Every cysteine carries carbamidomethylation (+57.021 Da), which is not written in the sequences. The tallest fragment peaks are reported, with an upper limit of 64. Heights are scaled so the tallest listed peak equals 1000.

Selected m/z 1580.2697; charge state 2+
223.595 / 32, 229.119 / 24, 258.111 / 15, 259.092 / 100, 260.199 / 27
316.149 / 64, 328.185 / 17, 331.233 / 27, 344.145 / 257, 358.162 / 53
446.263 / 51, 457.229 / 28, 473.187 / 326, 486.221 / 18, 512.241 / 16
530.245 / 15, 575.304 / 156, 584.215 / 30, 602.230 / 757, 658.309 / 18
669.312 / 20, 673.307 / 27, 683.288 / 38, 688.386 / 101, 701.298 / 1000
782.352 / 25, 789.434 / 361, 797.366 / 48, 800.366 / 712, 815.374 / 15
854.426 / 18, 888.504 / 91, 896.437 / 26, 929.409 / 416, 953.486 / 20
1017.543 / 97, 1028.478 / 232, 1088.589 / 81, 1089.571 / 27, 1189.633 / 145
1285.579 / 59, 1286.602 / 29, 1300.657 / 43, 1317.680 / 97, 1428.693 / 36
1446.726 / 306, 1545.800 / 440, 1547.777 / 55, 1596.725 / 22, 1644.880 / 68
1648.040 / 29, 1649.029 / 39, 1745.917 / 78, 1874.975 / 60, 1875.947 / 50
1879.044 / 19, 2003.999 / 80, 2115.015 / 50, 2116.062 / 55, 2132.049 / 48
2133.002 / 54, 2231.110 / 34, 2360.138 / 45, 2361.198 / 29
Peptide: (ac)-SDVEEVVEVQEETVVEQTAEVTIEDALK - secure
Monoisotopic mass: 3158.5242 Da; Error: +0.2 ppm; Protein match: Small ribosomal subunit protein eS12 (RPS12, P48589); Organism: Saccharomyces cerevisiae
Assigned peaks:
701.298	b6
602.230	b5
800.366	b7
1545.800	y14
929.409	b8
789.434	y7
473.187	b4
1446.726	y13
344.145	b3
1028.478	b9
575.304	y5
1189.633	y11
688.386	y6
259.092	EE internal
1017.543	y9
1317.680	y12
888.504	y8
1088.589	y10
2003.999	y18
1745.917	y16
1644.880	y15
316.149	a3
1874.975	y17
1285.579	b11
358.162	VEE internal
446.263	y4
2115.015	y19-NH3
2132.049	y19
1300.657	y12-NH3
683.288	b6-H2O
2231.110	y20
584.215	b5-H2O
457.229	VEEV internal
331.233	y3
260.199	y2
673.307	a6
782.352	b7-H2O
229.119	VE internal
1596.725	b14-H2O
486.221	EVQE internal
328.185	EVV internal
258.111	QE internal

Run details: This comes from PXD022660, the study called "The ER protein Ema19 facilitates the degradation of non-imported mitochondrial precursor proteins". Organisms in this study: Chlamydomonas reinhardtii and Saccharomyces cerevisiae. Experimental condition: material: cell lysate; medium: full medium with 2% glucose; extract: GFP-Trap co-immunoprecipitation, on-bead tryptic digest. Enzyme: trypsin. These spectra were measured on Q Exactive HF. Charge deconvolution was applied to those fragments whose charge was readable.